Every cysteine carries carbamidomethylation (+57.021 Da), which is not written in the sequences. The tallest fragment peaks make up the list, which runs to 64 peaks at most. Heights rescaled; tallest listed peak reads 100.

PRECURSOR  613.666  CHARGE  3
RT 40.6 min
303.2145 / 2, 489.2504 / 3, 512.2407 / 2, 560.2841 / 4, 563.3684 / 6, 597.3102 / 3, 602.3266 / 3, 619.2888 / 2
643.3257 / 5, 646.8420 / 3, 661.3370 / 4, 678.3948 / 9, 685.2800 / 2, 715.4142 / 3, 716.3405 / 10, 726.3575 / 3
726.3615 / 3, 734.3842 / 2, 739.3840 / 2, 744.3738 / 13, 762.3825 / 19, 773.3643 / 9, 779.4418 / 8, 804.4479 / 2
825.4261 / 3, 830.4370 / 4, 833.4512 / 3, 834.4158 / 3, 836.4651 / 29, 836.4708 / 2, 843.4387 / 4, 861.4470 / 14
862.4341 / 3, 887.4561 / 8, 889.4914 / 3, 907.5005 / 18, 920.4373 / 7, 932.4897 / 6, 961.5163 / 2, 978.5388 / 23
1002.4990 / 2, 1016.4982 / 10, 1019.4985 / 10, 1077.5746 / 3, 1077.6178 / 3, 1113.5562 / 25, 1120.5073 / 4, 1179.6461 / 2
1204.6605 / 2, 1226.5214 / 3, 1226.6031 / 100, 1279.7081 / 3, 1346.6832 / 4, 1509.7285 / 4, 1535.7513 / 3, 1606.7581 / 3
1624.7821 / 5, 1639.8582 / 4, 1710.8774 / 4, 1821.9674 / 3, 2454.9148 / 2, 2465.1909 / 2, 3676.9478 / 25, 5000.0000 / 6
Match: KAGTMATTVAAGTDFLKR, 99%
Modified residues: none | Elemental formula: C79H135N23O25S | Share of listed intensity explained: 38% | Backbone bonds with an ion: 13 of 17 | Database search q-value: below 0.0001 | Measured neutral mass: 1837.976 Da
Ions assigned:
303.2145 / 2 = y(2), 489.2504 / 3 = b(5), 512.2407 / 2 = n/a, 560.2841 / 4 = b(6), 563.3684 / 6 = y(4), 597.3102 / 3 = n/a, 602.3266 / 3 = n/a, 619.2888 / 2 = n/a
643.3257 / 5 = b(7)-H2O, 646.8420 / 3 = n/a, 661.3370 / 4 = b(7), 678.3948 / 9 = y(5), 685.2800 / 2 = n/a, 715.4142 / 3 = n/a, 716.3405 / 10 = n/a, 726.3575 / 3 = n/a
726.3615 / 3 = n/a, 734.3842 / 2 = a(8), 739.3840 / 2 = n/a, 744.3738 / 13 = b(8)-H2O, 762.3825 / 19 = b(8), 773.3643 / 9 = n/a, 779.4418 / 8 = y(6), 804.4479 / 2 = n/a
825.4261 / 3 = n/a, 830.4370 / 4 = n/a, 833.4512 / 3 = a(9), 834.4158 / 3 = n/a, 836.4651 / 29 = y(7), 836.4708 / 2 = n/a, 843.4387 / 4 = b(9)-H2O, 861.4470 / 14 = b(9)
862.4341 / 3 = n/a, 887.4561 / 8 = n/a, 889.4914 / 3 = y(8)-H2O, 907.5005 / 18 = y(8), 920.4373 / 7 = n/a, 932.4897 / 6 = b(10), 961.5163 / 2 = y(9)-NH3, 978.5388 / 23 = y(9)
1002.4990 / 2 = n/a, 1016.4982 / 10 = n/a, 1019.4985 / 10 = n/a, 1077.5746 / 3 = n/a, 1077.6178 / 3 = n/a, 1113.5562 / 25 = n/a, 1120.5073 / 4 = n/a, 1179.6461 / 2 = n/a
1204.6605 / 2 = n/a, 1226.5214 / 3 = n/a, 1226.6031 / 100 = n/a, 1279.7081 / 3 = y(12), 1346.6832 / 4 = n/a, 1509.7285 / 4 = n/a, 1535.7513 / 3 = n/a, 1606.7581 / 3 = n/a
1624.7821 / 5 = n/a, 1639.8582 / 4 = y(16), 1710.8774 / 4 = y(17), 1821.9674 / 3 = n/a, 2454.9148 / 2 = n/a, 2465.1909 / 2 = n/a, 3676.9478 / 25 = n/a, 5000.0000 / 6 = n/a
Likely also present: LPEGDLGQEIR (2+), giving y(5) 602.3266, y(6) 715.4142, y(7) 830.4370, y(8) 887.4561, y(9) 1016.4982, y(10) 1113.5562

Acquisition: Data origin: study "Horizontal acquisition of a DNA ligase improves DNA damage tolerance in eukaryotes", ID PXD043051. This one is from Adineta vaga. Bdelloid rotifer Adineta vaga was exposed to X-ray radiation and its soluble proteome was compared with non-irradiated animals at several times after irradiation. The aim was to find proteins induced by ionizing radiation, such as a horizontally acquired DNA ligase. The enzyme used for digestion was trypsin. For these measurements the instrument was timsTOF Pro.